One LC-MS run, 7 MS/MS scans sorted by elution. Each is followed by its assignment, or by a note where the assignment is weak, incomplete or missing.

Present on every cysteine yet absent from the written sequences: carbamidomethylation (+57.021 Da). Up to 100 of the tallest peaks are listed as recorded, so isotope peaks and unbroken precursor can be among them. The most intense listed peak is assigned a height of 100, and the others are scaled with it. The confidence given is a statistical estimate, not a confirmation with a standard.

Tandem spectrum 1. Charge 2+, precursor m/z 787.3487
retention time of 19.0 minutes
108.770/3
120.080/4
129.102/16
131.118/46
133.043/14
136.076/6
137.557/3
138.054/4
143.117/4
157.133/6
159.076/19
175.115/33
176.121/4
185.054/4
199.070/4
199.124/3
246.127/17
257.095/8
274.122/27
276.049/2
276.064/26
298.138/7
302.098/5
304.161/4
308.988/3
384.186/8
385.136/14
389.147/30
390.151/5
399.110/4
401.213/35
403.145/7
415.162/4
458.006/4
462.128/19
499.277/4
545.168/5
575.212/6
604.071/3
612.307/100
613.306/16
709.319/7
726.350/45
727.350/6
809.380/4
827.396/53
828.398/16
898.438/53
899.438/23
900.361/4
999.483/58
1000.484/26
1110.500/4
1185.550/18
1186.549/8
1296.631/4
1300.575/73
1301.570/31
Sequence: unassigned

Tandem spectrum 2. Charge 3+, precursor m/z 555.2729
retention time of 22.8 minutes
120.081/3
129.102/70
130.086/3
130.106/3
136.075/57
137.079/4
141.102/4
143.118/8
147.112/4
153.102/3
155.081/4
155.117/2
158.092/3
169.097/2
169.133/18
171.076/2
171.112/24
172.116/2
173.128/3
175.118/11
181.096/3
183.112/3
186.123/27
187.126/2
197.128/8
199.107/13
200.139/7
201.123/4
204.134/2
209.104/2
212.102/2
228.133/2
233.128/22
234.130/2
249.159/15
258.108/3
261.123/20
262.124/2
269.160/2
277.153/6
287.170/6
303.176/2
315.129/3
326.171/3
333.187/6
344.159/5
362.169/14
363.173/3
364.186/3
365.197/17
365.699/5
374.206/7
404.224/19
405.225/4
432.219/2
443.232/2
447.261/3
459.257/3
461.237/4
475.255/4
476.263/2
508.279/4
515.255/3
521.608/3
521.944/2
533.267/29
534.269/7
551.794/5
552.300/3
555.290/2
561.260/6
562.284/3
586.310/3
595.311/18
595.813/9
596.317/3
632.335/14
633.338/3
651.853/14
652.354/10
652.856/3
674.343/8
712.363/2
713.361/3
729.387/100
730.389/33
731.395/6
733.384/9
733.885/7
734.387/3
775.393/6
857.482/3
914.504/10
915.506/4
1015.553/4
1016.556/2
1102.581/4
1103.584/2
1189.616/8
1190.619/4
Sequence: no confident match
Part of the spectrum fits: TPYLSSTGKPVEAGTR/3 at m/z 555.29, with y1 175.118, b2 199.107, y3 333.187, b3 362.169, y4 404.224, b4 475.255, y5 533.267, b5 562.284, y6 632.335, y7 729.387, y8 857.482, y9 914.504, y10 1015.553, y11 1102.581, y12 1189.616

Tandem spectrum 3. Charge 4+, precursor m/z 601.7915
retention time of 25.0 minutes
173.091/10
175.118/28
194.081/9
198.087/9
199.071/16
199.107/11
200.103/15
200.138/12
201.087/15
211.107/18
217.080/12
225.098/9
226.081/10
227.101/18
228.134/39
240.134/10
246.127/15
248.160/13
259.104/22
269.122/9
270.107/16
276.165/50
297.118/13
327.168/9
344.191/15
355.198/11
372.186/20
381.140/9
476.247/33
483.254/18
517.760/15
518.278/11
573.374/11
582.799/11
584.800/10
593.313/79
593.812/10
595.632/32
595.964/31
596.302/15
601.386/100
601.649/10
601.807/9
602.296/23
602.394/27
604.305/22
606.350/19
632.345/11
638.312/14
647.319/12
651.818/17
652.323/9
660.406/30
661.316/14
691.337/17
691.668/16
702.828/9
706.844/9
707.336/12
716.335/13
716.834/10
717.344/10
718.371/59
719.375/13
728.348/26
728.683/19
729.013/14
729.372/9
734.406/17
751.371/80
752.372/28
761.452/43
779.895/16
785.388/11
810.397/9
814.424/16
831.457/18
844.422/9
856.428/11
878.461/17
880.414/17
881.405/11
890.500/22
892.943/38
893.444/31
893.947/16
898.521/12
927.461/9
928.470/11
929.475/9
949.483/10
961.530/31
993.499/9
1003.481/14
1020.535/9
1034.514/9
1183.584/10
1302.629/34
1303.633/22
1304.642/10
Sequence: no confident match
Part of the spectrum fits: QNAETSTAILR/2 at m/z 602.32, with y1 175.118, y5 573.374, y6 660.406, y7 761.452, y8 890.500, y9 961.530

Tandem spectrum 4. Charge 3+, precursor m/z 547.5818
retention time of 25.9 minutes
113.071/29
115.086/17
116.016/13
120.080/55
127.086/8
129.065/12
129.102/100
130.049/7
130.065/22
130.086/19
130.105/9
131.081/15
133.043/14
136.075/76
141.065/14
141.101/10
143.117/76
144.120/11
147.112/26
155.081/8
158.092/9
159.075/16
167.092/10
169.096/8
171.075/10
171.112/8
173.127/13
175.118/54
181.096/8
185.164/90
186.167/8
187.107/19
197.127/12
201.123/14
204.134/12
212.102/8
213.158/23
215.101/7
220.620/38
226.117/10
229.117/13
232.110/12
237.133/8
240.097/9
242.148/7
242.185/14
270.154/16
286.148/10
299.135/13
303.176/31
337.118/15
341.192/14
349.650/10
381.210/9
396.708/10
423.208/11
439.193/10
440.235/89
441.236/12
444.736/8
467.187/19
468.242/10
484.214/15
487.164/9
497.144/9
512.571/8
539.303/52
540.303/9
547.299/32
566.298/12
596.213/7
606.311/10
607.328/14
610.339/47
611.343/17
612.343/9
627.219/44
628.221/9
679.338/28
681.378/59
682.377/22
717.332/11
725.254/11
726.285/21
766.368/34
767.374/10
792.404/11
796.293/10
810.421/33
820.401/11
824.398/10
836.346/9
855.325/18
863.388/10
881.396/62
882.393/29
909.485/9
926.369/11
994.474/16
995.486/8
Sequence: SASADSQLGCLTM(+15.99)QR
Estimated probability: 55%
Assignments: {"881.396": "y7", "175.118": "y1", "303.176": "y2", "882.393": "y7 isotope", "159.075": "b2", "994.474": "y8", "131.081": "a2", "141.065": "b2-18", "133.043": "imm. C(cam)", "299.135": "b4-18", "863.388": "y7-18", "286.148": "y2-17", "158.092": "y1-17", "995.486": "y8 isotope"}

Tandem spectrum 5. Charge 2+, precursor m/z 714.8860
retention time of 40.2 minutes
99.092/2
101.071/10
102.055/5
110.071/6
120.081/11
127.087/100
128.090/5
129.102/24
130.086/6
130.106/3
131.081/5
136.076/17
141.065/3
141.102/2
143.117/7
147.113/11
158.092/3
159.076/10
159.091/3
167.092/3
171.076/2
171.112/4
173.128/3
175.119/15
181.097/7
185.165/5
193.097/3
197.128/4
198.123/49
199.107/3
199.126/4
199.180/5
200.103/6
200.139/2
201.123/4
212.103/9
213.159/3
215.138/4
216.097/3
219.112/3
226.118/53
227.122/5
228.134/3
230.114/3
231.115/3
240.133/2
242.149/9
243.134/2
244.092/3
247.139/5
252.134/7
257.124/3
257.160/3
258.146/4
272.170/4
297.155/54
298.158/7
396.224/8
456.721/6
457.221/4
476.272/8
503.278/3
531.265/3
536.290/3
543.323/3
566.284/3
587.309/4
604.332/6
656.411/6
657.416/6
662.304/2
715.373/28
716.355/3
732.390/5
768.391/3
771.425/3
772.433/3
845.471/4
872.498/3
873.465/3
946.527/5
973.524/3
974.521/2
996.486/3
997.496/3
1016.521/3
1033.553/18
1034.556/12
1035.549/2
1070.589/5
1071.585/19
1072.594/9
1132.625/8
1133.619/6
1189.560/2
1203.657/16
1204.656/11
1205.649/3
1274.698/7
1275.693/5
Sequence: unidentified

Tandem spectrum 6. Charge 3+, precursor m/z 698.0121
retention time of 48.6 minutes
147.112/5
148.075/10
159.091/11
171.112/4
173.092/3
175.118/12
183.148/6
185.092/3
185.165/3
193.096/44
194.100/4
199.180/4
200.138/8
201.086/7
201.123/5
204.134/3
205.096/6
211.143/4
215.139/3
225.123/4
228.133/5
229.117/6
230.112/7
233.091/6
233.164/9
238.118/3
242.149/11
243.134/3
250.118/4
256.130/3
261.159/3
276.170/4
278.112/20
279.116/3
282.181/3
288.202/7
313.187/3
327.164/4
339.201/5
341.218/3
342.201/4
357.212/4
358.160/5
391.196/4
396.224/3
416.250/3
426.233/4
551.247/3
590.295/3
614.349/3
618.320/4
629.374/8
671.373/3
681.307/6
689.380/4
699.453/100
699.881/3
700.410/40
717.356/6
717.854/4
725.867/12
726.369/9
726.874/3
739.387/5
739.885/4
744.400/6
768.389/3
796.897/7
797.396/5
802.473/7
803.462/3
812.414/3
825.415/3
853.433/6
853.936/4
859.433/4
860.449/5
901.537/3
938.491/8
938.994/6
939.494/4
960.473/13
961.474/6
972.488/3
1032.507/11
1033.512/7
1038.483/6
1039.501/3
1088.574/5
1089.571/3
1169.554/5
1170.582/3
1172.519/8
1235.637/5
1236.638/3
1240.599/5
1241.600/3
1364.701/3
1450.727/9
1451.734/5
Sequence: no peptide assigned

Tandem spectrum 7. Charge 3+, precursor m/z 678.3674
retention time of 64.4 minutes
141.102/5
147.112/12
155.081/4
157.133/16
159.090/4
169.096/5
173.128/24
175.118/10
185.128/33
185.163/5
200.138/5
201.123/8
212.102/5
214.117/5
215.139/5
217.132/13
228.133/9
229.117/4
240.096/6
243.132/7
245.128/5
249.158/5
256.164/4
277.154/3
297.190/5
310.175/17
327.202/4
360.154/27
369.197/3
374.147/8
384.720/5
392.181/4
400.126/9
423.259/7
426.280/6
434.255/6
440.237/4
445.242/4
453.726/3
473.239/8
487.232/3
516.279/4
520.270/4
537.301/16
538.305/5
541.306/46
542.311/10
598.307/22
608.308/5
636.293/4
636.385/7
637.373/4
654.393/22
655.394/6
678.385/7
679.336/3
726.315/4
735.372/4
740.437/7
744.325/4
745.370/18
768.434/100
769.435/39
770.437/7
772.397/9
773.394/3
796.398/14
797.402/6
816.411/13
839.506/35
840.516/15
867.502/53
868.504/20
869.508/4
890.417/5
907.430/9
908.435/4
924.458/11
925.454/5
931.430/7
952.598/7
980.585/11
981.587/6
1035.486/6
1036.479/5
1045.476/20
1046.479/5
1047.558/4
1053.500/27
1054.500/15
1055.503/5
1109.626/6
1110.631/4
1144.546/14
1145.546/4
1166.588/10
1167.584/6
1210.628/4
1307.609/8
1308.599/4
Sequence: unknown

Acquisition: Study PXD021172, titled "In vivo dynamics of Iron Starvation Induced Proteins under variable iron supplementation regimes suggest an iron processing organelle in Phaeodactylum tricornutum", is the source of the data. Material from Phaeodactylum tricornutum was analysed. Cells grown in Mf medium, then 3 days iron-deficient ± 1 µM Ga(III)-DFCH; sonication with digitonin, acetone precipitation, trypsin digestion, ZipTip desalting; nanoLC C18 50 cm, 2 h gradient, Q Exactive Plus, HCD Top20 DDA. Conditions of this sample: material: cells. Protein cleavage by trypsin. Acquisition was done on Q Exactive Plus.